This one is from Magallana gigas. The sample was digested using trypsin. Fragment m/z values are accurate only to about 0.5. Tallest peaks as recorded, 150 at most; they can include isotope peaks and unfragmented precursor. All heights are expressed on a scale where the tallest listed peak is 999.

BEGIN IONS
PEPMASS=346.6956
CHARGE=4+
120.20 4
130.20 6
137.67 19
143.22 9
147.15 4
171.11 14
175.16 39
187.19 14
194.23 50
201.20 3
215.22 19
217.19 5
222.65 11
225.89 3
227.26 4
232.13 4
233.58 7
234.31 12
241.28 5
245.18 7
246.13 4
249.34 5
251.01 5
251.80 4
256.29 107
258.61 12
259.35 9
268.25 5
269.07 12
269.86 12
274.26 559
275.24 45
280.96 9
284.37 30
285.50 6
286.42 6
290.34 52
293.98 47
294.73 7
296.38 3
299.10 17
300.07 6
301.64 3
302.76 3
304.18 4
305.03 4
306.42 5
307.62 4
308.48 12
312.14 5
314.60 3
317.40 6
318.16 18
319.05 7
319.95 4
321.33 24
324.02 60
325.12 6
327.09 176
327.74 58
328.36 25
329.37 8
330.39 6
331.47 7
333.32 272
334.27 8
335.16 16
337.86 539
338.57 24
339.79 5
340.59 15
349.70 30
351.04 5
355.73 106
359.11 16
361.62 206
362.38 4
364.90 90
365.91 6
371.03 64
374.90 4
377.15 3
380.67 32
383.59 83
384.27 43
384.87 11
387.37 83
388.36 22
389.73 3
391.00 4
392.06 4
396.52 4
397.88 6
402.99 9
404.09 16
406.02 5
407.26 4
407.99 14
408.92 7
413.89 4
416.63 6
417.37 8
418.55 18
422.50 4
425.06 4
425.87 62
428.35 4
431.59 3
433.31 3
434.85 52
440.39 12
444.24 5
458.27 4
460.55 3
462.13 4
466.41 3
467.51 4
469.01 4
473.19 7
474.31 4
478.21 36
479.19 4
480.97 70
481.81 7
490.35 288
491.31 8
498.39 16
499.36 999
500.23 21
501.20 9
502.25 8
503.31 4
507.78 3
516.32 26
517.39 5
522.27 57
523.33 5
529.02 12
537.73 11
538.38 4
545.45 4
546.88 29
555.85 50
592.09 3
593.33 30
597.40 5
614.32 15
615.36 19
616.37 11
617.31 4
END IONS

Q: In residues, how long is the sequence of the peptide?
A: 11 amino acid residues.

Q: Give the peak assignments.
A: 175.16 = y1, 256.29 = y2-H2O or b4-H2O++, 274.26 = y2, 333.32 = b8+++, 337.86 = y8+++, 361.62 = b6-H2O++ or b6-NH3++, 387.37 = y3, 388.36 = y3 M+1, 434.85 = b7++, 490.35 = b8-H2O++, 499.36 = b8++, 516.32 = y4, 517.39 = y4 M+1, 555.85 = b9++

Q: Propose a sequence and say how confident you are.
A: EDKRPIEEIVR (probable); alternatively EGSIVFHLPGLSK (outside chance)

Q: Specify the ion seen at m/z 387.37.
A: It is y3 at m/z 387.37: the last 3 residues (IVR), charge 1+.

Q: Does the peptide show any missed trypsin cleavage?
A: The enzyme failed to cut after K3, giving a count of 1.

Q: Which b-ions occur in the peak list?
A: b7, b8 and b9.